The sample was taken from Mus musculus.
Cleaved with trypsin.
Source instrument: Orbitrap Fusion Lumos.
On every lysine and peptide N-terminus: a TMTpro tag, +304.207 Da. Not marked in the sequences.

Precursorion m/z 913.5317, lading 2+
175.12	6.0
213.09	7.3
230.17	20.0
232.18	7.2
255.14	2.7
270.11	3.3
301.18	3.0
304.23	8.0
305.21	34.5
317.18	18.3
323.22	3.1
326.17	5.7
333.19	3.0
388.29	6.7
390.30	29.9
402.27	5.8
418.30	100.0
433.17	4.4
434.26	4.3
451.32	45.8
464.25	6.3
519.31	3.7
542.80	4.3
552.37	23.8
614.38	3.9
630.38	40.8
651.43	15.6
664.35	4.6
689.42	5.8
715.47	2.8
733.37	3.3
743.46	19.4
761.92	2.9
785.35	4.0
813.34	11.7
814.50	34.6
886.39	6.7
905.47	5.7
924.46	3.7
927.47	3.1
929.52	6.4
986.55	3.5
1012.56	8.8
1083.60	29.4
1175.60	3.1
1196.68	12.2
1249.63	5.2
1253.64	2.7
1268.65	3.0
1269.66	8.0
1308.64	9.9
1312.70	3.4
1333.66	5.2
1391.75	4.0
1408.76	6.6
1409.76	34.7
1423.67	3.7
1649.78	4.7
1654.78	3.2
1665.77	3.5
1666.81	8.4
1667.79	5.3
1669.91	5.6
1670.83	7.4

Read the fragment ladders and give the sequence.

At charge 2+, a precursor m/z of 913.5317 gives a neutral mass of 1825.049 Da.

y ladder (C-terminus first), start = water + proton (19.018):
y1 451.32: +432.30 = K(+304.21)
y2 552.37: +101.05 = T
y3 651.43: +99.06 = V
y4 814.50: +163.07 = Y
y5 929.52: +115.02 = maybe D
y6 986.55: +57.03 = G
y7 1083.60: +97.05 = P
y8 1196.68: +113.08 = L/I
y10 1408.76: +212.08 = a mass that would fit D + P
From the last y ion to the intact peptide (MH+): 417.30 = L/I with the terminal +304.21

b series, read from the N-terminus, starting from a proton (1.007):
b1 418.30: +417.29 = L/I with the terminal +304.21
b3 630.38: +212.08 = a mass that would fit D + P
b4 743.46: +113.08 = L/I
b 1012.56: +269.10 = a gap (residues unknown)

Reading, N- to C-terminus: L<gap 212.08>LPG<gap 115.02>YVTK (unresolved stretches are given as masses). L = Leu or Ile.

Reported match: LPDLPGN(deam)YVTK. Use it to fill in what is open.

PD accounts for the 212.08 gap (calc. 212.080).
N(deam) accounts for the 115.02 gap (calc. 115.027).
Peptide mass: 1825.048 Da (calculated).

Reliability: 99%
Peak annotations:
* 213.09 = int(PD)
* 270.11 = int(PGN(deam))
* 305.21 = whole tag
* 326.17 = int(PDL)
* 390.30 = a1+
* 418.30 = b1+
* 433.17 = int(PGN(deam)Y)
* 451.32 = y1+
* 552.37 = y2+
* 630.38 = b3+
* 651.43 = y3+
* 715.47 = a4+
* 743.46 = b4+
* 814.50 = y4+
* 929.52 = y5+
* 986.55 = y6+
* 1012.56 = b7+
* 1083.60 = y7+
* 1196.68 = y8+
* 1408.76 = y10+